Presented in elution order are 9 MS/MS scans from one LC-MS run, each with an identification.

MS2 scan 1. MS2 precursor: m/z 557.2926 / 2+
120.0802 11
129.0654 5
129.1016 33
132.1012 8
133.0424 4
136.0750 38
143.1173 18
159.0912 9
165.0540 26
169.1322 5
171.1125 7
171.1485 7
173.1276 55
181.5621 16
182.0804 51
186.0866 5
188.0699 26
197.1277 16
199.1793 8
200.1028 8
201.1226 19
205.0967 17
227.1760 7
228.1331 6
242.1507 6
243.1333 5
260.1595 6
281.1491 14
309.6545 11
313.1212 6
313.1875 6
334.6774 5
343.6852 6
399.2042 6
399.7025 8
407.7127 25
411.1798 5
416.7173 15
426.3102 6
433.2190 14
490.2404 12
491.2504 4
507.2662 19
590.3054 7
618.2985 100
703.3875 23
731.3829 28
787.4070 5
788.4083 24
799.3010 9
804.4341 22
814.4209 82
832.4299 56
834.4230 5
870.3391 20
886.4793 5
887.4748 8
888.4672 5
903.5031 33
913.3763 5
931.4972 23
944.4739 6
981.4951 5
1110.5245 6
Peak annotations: 182.0804 is y1, 281.1491 is y2, 433.2190 is b3, 490.2404 is b4, 618.2985 is b5, 309.6545 is b5++, 731.3829 is b6, 832.4299 is b7, 416.7173 is b7++, 931.4972 is b8, 814.4209 is b7-H2O, 407.7127 is b7-H2O++, 590.3054 is a5, 703.3875 is a6, 804.4341 is a7, 903.5031 is a8, 173.1276 is internal TV-CO, 186.0866 is internal GQ, 201.1226 is internal TV, 242.1507 is internal QI, 120.0802 is imm. F, 136.0750 is imm. Y
Rank 1: RFEGQITVY via the M+1 peak, 99%
Chemical formula: C51H77N13O15

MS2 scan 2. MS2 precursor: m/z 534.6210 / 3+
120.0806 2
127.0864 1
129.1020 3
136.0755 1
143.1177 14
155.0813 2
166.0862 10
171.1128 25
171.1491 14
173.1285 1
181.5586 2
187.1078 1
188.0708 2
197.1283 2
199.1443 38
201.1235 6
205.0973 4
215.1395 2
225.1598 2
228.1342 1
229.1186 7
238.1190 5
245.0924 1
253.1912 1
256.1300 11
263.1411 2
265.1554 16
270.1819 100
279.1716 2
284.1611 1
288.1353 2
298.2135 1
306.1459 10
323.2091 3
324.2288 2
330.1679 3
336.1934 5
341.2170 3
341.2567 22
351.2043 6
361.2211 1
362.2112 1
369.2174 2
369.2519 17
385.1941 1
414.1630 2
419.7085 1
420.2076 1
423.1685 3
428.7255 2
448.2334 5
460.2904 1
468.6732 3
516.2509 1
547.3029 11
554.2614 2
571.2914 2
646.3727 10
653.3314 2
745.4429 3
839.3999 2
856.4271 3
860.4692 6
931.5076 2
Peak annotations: 205.0973 is y1, 448.2334 is y3, 547.3029 is y4, 646.3727 is y5, 745.4429 is y6, 860.4692 is y7, 931.5076 is y8, 571.2914 is b5, 856.4271 is b8, 554.2614 is b5-NH3, 653.3314 is b6-NH3, 839.3999 is b8-NH3, 419.7085 is b8-H2O++, 420.2076 is b8-H2O++ M+1
Rank 1: QDKAQVADVVVSRW via the M+1 peak, 90%
Chemical formula: C70H113N21O22

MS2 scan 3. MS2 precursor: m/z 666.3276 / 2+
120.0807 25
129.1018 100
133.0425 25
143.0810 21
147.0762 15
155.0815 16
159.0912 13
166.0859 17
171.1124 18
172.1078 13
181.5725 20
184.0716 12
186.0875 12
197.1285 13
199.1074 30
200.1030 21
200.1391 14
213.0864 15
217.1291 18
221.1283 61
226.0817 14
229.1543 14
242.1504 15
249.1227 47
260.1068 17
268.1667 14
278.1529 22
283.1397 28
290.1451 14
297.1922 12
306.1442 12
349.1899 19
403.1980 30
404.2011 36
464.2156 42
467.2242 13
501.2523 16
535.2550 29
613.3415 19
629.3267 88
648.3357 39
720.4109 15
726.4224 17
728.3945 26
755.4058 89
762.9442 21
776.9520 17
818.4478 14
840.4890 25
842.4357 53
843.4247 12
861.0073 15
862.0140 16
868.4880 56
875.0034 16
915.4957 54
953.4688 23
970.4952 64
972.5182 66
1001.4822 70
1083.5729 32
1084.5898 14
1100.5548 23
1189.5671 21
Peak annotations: 278.1529 is y2, 349.1899 is y3, 464.2156 is y4, 535.2550 is y5, 648.3357 is y6, 818.4478 is y8, 915.4957 is y9, 972.5182 is y10, 1189.5671 is y12, 143.0810 is b2, 200.1030 is b3, 172.1078 is a3, 268.1667 is internal PGL, 133.0425 is imm. C(cam)
Rank 1: AAGC(+57.02)GPGLLADAKM, 99%
Chemical formula: C55H94N16O18S2; Precursor error: +2.5 ppm

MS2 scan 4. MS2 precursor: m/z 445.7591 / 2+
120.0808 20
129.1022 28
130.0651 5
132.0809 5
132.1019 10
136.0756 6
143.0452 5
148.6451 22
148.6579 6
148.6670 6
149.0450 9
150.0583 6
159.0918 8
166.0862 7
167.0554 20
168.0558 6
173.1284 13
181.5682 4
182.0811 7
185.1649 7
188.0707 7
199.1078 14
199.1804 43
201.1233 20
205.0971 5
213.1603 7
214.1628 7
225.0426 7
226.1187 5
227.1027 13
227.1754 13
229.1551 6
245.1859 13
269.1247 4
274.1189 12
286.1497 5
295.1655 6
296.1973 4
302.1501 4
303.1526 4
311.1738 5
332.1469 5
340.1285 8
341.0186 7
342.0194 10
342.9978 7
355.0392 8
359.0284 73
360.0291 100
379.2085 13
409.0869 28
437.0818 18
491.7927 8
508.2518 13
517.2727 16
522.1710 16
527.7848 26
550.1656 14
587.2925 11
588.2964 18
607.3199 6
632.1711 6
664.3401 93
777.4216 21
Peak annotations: 166.0862 is y1, 379.2085 is y3, 508.2518 is y4, 607.3199 is y5, 664.3401 is y6, 777.4216 is y7, 227.1754 is b2, 199.1804 is a2, 120.0808 is imm. F
Rank 1: LLGVEGRF, 99%
Chemical formula: C41H67N11O11; Precursor error: +1.7 ppm

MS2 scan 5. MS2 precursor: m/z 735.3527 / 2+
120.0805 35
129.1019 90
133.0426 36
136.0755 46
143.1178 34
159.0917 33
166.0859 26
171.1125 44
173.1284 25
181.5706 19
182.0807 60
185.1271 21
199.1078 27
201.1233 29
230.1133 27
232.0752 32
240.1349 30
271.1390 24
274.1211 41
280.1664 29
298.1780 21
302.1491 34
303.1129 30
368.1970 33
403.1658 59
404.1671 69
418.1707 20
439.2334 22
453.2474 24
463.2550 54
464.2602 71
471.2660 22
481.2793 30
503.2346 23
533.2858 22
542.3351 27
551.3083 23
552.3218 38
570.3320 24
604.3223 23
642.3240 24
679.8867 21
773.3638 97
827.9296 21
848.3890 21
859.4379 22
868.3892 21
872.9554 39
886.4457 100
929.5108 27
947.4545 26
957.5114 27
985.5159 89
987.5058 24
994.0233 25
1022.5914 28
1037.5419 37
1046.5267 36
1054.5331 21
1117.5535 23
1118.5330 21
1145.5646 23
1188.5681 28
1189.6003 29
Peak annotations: 182.0807 is y1, 642.3240 is b6, 773.3638 is b7, 886.4457 is b8, 985.5159 is b9, 1145.5646 is b10, 453.2474 is b4-NH3, 1117.5535 is a10, 303.1129 is internal C(+57.02)AA, 133.0426 is imm. C(cam), 136.0755 is imm. Y
Rank 1: ARIEGDMIVC(+57.02)AAY via the M+1 peak, 99%
Chemical formula: C62H101N17O20S2

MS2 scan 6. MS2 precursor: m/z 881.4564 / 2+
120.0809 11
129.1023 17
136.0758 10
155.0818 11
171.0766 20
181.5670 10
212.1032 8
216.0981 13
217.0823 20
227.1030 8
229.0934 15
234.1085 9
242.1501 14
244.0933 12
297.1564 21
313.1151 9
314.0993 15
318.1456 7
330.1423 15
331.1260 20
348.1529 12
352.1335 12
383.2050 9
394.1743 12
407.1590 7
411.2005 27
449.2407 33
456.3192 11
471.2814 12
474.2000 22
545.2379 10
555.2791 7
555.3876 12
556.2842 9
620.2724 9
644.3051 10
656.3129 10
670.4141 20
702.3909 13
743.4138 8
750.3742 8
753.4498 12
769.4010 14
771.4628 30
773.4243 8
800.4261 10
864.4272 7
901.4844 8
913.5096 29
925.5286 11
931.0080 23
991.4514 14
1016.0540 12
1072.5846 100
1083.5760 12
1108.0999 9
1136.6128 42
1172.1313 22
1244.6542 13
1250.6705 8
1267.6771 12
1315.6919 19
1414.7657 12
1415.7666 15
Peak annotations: 234.1085 is y2, 348.1529 is y3, 991.4514 is y10, 456.3192 is b4, 555.3876 is b5, 670.4141 is b6, 771.4628 is b7, 925.5286 is b9, 1244.6542 is b12, 1315.6919 is b13, 1414.7657 is b14, 216.0981 is y2-H2O, 217.0823 is y2-NH3, 330.1423 is y3-H2O, 331.1260 is y3-NH3, 753.4498 is b7-H2O, 244.0933 is internal GDA, 474.2000 is internal PGFGD, 545.2379 is internal PGFGDA, 120.0809 is imm. F, 1415.7666 is b14 M+1
Rank 1: KLTIVDTPGFGDAVNNT, 99%
Chemical formula: C77H124N20O27; Precursor error: +2.1 ppm

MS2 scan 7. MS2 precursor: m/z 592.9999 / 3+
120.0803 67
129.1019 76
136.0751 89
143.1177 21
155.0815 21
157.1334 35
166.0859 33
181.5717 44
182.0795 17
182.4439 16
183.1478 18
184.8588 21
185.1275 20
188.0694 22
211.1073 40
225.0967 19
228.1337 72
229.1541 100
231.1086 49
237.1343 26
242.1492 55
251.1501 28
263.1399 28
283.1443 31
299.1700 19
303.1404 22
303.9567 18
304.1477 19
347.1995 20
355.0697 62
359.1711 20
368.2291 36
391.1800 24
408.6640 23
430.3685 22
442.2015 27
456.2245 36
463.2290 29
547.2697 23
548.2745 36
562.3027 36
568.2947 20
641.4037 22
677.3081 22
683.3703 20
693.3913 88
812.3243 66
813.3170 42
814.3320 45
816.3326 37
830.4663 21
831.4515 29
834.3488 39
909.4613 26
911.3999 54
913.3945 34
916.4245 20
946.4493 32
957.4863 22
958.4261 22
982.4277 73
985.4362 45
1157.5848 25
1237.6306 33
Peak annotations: 368.2291 is y3, 693.3913 is y6, 347.1995 is y6++, 909.4613 is y8, 1237.6306 is y11, 683.3703 is y12++, 228.1337 is b2, 299.1700 is b3, 641.4037 is b6, 830.4663 is y15-H2O++, 211.1073 is b2-NH3
Rank 1: VQAIKTNLTDPDIHVL, 99%
Chemical formula: C79H133N21O25; Precursor error: -0.2 ppm

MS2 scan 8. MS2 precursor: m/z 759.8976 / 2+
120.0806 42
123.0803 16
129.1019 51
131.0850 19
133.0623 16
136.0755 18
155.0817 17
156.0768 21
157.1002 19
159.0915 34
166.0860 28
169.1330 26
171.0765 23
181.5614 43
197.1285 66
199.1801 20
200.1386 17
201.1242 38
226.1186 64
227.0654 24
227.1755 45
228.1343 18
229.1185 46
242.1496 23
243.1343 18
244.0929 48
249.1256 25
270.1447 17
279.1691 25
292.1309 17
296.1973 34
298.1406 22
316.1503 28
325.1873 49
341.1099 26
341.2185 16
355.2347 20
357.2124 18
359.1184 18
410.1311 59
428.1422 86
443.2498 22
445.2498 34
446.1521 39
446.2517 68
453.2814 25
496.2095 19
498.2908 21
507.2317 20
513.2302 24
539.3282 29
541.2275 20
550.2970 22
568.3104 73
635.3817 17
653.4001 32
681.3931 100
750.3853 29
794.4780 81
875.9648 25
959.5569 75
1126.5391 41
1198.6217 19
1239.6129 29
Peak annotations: 166.0860 is y1, 279.1691 is y2, 635.3817 is y5, 959.5569 is y8, 359.1184 is b3, 446.1521 is b4, 1126.5391 is b10, 1239.6129 is b11, 227.0654 is b2-H2O, 341.1099 is b3-H2O, 428.1422 is b4-H2O, 541.2275 is b5-H2O, 750.3853 is precursor-H2O++, 325.1873 is internal PQV, 357.2124 is internal KDI, 453.2814 is internal PQVK, 568.3104 is internal PQVKD, 681.3931 is internal PQVKDI, 120.0806 is imm. F
Rank 1: EDNSIPQVKDIIF via the M+1 peak, 99%
Chemical formula: C68H108N16O23

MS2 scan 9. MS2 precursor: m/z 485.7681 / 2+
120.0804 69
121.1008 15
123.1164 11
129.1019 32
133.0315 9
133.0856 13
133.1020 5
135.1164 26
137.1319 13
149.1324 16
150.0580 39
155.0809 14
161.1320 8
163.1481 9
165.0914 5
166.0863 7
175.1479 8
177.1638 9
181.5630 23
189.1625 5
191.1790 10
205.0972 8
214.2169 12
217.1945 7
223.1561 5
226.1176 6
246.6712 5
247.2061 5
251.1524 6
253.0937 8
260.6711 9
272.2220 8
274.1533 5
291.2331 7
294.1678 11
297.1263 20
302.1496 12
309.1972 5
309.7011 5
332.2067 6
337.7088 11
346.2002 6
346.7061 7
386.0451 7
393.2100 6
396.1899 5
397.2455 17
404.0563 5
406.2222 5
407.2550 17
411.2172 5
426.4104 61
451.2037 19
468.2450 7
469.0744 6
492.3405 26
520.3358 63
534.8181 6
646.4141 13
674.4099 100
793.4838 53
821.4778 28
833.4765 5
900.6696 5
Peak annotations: 150.0580 is y1, 297.1263 is y2, 451.2037 is y4, 833.4765 is y7, 294.1678 is b2, 407.2550 is b3, 520.3358 is b4, 260.6711 is b4++, 309.1972 is b5++, 674.4099 is b6, 337.7088 is b6++, 821.4778 is b7, 492.3405 is a4, 646.4141 is a6, 793.4838 is a7, 155.0809 is internal PG, 205.0972 is internal GF, 302.1496 is internal PGF, 120.0804 is imm. F
Rank 1: HRIIPGFM, 99%
Chemical formula: C45H71N13O9S; Precursor error: -0.2 ppm

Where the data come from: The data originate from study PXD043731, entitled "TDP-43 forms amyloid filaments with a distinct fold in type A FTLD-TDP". The sample derives from Homo sapiens. Digestion of the proteins employed chymotrypsin. MS/MS on Orbitrap Eclipse, fragmentation by HCD.